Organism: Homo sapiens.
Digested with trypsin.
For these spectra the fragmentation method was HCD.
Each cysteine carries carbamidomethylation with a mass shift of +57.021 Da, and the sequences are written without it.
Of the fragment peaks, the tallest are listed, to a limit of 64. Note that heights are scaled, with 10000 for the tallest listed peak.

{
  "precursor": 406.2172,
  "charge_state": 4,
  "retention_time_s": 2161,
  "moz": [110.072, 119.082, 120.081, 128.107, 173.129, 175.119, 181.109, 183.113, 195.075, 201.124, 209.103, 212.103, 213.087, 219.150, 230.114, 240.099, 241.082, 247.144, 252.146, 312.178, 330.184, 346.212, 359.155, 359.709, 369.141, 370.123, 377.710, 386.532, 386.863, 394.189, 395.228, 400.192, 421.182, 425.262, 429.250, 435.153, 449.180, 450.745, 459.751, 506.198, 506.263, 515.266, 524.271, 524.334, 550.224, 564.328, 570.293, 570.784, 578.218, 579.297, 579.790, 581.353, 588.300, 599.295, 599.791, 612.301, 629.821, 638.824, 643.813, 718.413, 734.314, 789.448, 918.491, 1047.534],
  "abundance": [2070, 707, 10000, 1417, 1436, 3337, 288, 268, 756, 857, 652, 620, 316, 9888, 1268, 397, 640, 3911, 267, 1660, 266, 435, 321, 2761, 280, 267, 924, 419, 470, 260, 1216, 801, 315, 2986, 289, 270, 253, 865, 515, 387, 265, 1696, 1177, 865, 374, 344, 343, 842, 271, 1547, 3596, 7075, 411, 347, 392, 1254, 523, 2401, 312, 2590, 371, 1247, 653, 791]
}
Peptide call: VFVTQEEAHGVLHR
Conf.: confident
PTMs: none
Calculated monoisotopic mass: 1620.8372 Da
Matched intensity: 84%
Cleavages seen: 12 of 13
Source protein: Coagulation factor VII (F7, P08709)
Observed mass: 1620.840 Da
Stretches of unproven order: V1-F2
Ion assignments:
| m/z | ion |
|---|---|
| 175.119 | y(1) |
| 312.178 | y(2) |
| 425.262 | y(3) |
| 524.334 | y(4) |
| 581.353 | y(5) |
| 718.413 | y(6) |
| 359.709 | y(6)²⁺ |
| 789.448 | y(7) |
| 395.228 | y(7)²⁺ |
| 918.491 | y(8) |
| 459.751 | y(8)²⁺ |
| 1047.534 | y(9) |
| 524.271 | y(9)²⁺ |
| 588.300 | y(10)²⁺ |
| 638.824 | y(11)²⁺ |
| 247.144 | b(2) |
| 346.212 | b(3) |
| 599.295 | b(11)²⁺ |
| 564.328 | y(5)-NH3 |
| 450.745 | y(8)-H2O²⁺ |
| 515.266 | y(9)-H2O²⁺ |
| 579.297 | y(10)-H2O²⁺ |
| 579.790 | y(10)-NH3²⁺ |
| 629.821 | y(11)-H2O²⁺ |
| 429.250 | b(4)-H2O |
| 219.150 | a(2) |
| 173.129 | VT-CO internal |
| 181.109 | AH-CO internal |
| 183.113 | VT-H2O internal |
| 201.124 | VT internal |
| 209.103 | AH internal |
| 212.103 | TQ-H2O internal |
| 230.114 | TQ internal |
| 359.155 | TQE internal |
| 110.072 | immonium H |
| 120.081 | immonium F |
| 599.791 | b(11)²⁺ M+1 |